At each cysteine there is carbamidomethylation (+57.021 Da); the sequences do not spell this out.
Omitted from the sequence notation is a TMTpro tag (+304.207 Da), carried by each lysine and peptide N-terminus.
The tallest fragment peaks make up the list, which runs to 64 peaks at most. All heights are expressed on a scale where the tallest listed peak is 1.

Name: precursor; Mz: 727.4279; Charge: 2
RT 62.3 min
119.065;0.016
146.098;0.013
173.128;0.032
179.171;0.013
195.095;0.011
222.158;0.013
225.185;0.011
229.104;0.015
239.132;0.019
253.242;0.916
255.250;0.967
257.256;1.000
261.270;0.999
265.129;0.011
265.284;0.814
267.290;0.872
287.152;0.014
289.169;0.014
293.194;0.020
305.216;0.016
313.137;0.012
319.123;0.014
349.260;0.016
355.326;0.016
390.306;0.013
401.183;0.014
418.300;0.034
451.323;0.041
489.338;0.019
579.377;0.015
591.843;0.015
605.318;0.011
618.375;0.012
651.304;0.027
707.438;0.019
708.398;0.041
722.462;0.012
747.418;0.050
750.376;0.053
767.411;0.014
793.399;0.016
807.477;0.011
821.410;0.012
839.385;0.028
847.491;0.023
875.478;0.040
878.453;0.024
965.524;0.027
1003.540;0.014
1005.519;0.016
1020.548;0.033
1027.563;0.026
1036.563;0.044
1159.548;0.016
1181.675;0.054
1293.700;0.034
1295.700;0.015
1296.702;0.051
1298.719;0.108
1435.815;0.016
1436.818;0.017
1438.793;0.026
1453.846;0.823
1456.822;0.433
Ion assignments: 305.216 = intact tag, 390.306 = a1, 418.300 = b1, 451.323 = y1, 489.338 = b2, 579.377 = y2, 618.375 = b3, 707.438 = y3, 747.418 = b4, 847.491 = a5, 875.478 = b5, 965.524 = y5, 1003.540 = b6, 1036.563 = y6, 1453.846 = p
Match: LAEEQQK
How sure: probable, 90%
Alternatives: none in contention
Chemical formula: C51[13C]14H110N12[15N]4O20
Calculated monoisotopic mass: 1452.8433 Da
Precursor error: -1.4 ppm
Share of listed intensity explained: 15%
Bonds covered: 6 of 6
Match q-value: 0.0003
Measured neutral mass: 1452.841 Da
Stretches of unproven order: none

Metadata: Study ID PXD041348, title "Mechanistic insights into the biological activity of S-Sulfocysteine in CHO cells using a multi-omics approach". Species sampled: Cricetulus griseus. Protease used: trypsin. Source instrument: timsTOF Pro.